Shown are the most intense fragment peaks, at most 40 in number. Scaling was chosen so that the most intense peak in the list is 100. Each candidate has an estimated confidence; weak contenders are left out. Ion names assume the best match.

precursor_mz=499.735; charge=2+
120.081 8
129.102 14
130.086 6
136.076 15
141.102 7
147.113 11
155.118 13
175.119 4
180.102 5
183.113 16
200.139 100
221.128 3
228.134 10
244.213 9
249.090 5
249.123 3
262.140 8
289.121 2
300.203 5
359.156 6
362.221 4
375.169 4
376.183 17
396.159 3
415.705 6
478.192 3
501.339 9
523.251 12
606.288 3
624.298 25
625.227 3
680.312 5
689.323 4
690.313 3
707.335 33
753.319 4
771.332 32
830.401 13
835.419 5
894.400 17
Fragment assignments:
y(1) +K: 147.113
y(2) +D: 262.140
y(3) +N: 376.183
y(4) +F: 523.251
y(5) +T: 624.298
y(6) +M[+15.9949]: 771.332
b(2) +NI: 228.134
b(3) +M[+15.9949]: 375.169
y(1)-18: 129.102
y(1)-17: 130.086
y(3)-17: 359.156
y(5)-18: 606.288
y(6)-64: 707.335
y(6)-18: 753.319
a(2): 200.139
int. TF-28: 221.128
int. M[+15.9949]T: 249.090
int. TF: 249.123
int. M[+15.9949]TF: 396.159
int. TFND: 478.192
immonium F: 120.081
Shortlist: {"NIM[+15.9949]TFNDK": "99%"}
Modified residues: oxidation on M3; Calculated mass: 997.4539 Da; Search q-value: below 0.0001; Protein match: WD domain containing protein (EHI_103410, A0A8U0WQ03); Location: 196-203; Taxon: Entamoeba histolytica; Measured neutral mass: 997.455 Da

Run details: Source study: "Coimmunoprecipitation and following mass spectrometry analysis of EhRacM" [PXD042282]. The sample was obtained from Entamoeba histolytica HM-1:IMSS. Experimental condition: strain: HM-1:IMSS; material: trophozoites; genotype: HA-EhRacM overexpression; treatment: DSP crosslinking; medium: BIS medium; extract: anti-HA co-immunoprecipitation eluate. The proteins had been digested by trypsin. What were the spectra measured on? Orbitrap Fusion Lumos.